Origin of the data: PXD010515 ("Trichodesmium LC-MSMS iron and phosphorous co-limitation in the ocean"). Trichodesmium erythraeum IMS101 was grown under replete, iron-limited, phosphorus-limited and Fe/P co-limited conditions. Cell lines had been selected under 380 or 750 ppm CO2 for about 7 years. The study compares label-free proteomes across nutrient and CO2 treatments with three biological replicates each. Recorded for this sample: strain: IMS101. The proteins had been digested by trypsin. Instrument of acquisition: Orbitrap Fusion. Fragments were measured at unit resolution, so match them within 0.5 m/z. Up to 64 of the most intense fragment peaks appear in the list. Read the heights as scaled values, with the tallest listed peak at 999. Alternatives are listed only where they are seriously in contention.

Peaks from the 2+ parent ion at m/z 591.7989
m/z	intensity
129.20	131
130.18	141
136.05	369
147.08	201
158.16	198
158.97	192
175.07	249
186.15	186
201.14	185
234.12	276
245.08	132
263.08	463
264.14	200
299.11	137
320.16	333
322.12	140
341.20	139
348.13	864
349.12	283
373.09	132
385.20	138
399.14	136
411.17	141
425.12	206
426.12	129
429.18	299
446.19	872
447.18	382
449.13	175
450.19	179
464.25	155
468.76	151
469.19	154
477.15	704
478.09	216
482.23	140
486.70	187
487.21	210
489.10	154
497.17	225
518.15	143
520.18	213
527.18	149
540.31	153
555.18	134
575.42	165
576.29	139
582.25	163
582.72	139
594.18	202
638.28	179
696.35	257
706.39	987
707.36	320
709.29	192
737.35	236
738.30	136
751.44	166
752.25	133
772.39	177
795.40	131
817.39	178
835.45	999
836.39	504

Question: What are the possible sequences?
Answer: (pyro)-QVHELFPSSR (0.99)

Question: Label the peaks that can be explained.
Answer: 175.07 is y1, 349.12 is y3, 446.19 is y4, 706.39 is y6, 835.45 is y7, 486.70 is y8(2+), 348.13 is b3, 477.15 is b4, 737.35 is b6, 245.08 is y2-NH3, 429.18 is y4-NH3, 320.16 is a3, 449.13 is a4, 817.39 is b7-NH3 or y7-H2O, 582.72 is precursor-H2O(2+), 478.09 is b4 M+1, 707.36 is y6 M+1, 738.30 is b6 M+1, 836.39 is y7 M+1

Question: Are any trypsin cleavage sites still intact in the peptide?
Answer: It has none.

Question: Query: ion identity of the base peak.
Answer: The identity of the m/z 835.45 peak is y7: the last 7 residues (ELFPSSR), charge 1+.